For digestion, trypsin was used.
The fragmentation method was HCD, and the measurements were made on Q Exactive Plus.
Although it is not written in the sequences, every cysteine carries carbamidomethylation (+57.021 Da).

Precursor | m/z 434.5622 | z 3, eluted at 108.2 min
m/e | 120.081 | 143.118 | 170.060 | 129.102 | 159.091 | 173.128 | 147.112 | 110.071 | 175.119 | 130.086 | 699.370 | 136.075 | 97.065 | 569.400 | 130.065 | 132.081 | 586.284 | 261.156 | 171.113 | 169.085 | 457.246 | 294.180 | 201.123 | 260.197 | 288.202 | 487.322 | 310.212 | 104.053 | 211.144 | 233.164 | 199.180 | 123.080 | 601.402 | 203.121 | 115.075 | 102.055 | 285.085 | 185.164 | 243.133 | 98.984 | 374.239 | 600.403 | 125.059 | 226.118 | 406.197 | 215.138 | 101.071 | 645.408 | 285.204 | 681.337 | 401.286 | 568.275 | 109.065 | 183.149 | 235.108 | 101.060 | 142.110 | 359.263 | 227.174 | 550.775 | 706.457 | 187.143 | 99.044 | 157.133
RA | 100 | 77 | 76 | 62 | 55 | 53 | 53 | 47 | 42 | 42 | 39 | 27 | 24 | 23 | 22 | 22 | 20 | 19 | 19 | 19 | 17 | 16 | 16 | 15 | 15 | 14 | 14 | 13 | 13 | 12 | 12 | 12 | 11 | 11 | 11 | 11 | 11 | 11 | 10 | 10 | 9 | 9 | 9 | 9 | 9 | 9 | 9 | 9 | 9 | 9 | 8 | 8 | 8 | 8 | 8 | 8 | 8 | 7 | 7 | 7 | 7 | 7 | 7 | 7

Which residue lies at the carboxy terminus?
The residue is lysine (K).

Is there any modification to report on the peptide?
Yes, the following: oxidation on M4.

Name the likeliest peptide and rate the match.
WDFM(ox)HPIVLK
P(correct): 99%

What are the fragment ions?
147.112 y(1) | 260.197 y(2) | 359.263 y(3) | 569.400 y(5) | 285.204 y(5)++ | 706.457 y(6) | 129.102 y(1)-H2O | 130.086 y(1)-NH3 | 310.212 int(PIV) | 104.053 imm(M) | 110.071 imm(H) | 120.081 imm(F) | 159.091 imm(W)

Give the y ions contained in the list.
y1, y2, y3, y5 and y6.

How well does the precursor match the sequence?
Theoretical m/z 434.5619; mass error +0.7 ppm.